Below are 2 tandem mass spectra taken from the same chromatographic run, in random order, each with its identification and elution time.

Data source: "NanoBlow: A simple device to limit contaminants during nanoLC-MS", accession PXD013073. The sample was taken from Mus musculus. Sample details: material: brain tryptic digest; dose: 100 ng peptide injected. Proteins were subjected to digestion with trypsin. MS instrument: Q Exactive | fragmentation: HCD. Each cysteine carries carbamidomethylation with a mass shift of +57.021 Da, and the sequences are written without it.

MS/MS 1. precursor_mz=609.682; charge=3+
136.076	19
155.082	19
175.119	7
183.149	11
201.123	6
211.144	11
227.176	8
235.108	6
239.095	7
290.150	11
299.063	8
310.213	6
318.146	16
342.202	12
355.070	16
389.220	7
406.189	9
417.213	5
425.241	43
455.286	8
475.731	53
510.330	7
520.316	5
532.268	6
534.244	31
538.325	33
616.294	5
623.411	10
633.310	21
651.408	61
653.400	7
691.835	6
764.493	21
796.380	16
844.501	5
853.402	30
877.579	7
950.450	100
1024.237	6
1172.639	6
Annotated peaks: 175.119: y1 +R | 406.189: y3 +AC | 534.244: y4 +Q | 633.310: y5 +V | 796.380: y6 +Y | 853.402: y7 +G | 950.450: y8 +P | 475.731: y8^2 | 532.268: y9^2 +L | 211.144: b2 +PL | 310.213: b3 +V | 425.241: b4 +D | 538.325: b5 +I | 651.408: b6 +L | 764.493: b7 +I | 877.579: b8 +L | 616.294: y5-17 | 520.316: b5-18 | 183.149: a2 | 510.330: a5 | 623.411: a6 | 155.082: internal PG | 227.176: internal IL | 318.146: internal PGY | 342.202: internal DIL | 417.213: internal PGYV | 455.286: internal DILI | 136.076: imm Y
Best match: PLVDILILPGYVQACR (very strong)
Recorded at 105.8 min

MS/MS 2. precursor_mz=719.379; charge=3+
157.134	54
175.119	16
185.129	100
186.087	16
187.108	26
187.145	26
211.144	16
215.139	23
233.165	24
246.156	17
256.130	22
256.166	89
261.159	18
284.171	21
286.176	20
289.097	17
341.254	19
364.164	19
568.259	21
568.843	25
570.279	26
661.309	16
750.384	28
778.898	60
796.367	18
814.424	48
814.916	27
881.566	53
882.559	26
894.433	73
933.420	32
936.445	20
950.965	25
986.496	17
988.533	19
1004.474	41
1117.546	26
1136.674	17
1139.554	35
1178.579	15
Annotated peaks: 364.164: y3 +GCK | 568.259: y5 +GF | 796.367: y7 +EV | 933.420: y8 +H | 1004.474: y9 +A | 1117.546: y10 +L | 750.384: y14^2 | 778.898: y15^2 +G | 814.424: y16^2 +A | 894.433: y17^2 +C | 950.965: y18^2 +I | 986.496: y19^2 +A | 185.129: b2 +IA | 256.166: b3 +A | 157.134: a2 | 256.130: internal GPT | 286.176: internal TAL | 289.097: internal CAG
Best match: IAAICAGPTALLAHEVGFGCK (very strong)
Recorded at 84.9 min